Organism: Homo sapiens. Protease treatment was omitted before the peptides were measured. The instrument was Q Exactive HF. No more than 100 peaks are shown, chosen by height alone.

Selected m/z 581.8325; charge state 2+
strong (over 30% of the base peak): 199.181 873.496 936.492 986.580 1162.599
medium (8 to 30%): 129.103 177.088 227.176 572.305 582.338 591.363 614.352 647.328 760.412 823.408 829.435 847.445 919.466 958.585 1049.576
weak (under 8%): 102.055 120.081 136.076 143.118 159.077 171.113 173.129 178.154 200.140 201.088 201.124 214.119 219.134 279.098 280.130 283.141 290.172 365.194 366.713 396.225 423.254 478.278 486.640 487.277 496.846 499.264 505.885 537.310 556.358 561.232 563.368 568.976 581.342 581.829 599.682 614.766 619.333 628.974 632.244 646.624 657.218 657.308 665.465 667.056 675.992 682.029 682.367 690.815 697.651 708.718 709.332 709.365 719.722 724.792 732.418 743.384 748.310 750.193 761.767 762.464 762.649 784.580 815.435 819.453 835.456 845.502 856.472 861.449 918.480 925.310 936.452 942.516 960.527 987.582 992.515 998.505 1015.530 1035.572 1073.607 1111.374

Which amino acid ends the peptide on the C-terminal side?
It is alanine (A).

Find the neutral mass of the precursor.
1161.650 Da. Working: subtract the proton mass 1.00728 from the m/z, then multiply by 2.

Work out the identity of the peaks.
177.088 is y2 +SA, 290.172 is y3 +I, 572.305 is y6 +PGQ, 709.365 is y7 +H, 823.408 is y8 +N, 936.492 is y9 +L, 1049.576 is y10 +I, 227.176 is b2 +II, 591.363 is b5 +LNH, 873.496 is b8 +PGQ, 986.580 is b9 +I, 1073.607 is b10 +S, 537.310 is b10++, 159.077 is y2-H2O, 918.480 is y9-H2O, 919.466 is y9-NH3, 856.472 is b8-NH3, 199.181 is a2, 563.368 is a5, 845.502 is a8, 958.585 is a9, 173.129 is int IS-CO, 201.124 is int IS, 283.141 is int PGQ, 365.194 is int LNH, 396.225 is int PGQI, 478.278 is int ILNH, 987.582 is b9 isotope

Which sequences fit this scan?
  IILNHPGQISA	0.99

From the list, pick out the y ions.
y2, y3, y6, y7, y8, y9 and y10.

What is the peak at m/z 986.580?
m/z 986.580: b9, the first 9 residues (IILNHPGQI), charge 1+.

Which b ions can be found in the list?
b2, b5, b8, b9 and b10.